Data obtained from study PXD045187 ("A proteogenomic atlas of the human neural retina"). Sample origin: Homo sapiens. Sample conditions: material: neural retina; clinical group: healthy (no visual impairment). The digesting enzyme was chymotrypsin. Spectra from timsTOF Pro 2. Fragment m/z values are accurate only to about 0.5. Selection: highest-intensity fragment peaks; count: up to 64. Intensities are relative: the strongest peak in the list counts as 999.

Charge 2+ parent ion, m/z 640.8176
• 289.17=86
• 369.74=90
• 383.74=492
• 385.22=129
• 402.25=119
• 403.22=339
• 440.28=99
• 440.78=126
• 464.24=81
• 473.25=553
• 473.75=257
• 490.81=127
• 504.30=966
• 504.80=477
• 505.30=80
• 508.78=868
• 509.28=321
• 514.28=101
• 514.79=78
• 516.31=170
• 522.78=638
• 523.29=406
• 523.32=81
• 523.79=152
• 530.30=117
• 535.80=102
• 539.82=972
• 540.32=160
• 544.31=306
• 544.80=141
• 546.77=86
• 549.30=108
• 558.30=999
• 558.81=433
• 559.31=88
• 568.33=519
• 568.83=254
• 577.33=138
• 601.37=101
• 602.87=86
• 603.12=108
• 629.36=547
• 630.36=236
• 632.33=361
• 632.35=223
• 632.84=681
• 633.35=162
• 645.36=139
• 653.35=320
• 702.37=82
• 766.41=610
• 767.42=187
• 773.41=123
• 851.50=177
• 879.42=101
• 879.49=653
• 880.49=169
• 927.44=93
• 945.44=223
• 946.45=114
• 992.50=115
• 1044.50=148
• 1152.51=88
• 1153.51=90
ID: KC[+57.0215]LKDGAGDVAF
Match probability: 99%
Precursor mass error: -1.9 ppm
Matched intensity: 27%
Cleavages seen: 10 of 11
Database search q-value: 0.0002
Source protein: Serotransferrin (TF, P02787)
Measured neutral mass: 1279.621 Da
Marked peaks:
| m/z | ion |
|---|---|
| 289.17 | b2+ |
| 385.22 | b3-NH3+ |
| 402.25 | b3+ |
| 440.28 | y9++ |
| 473.25 | b9++ |
| 522.78 | b10++ |
| 530.30 | b4+ |
| 558.30 | b11++ |
| 645.36 | b5+ |
| 702.37 | b6+ |
| 773.41 | b7+ |
| 879.49 | y9+ |
| 880.49 | y9+ M+1 |
| 927.44 | b9-H2O+ |
| 945.44 | b9+ |
| 946.45 | b9+ M+1 |
| 992.50 | y10+ |
| 1044.50 | b10+ |
| 1152.51 | y11+ |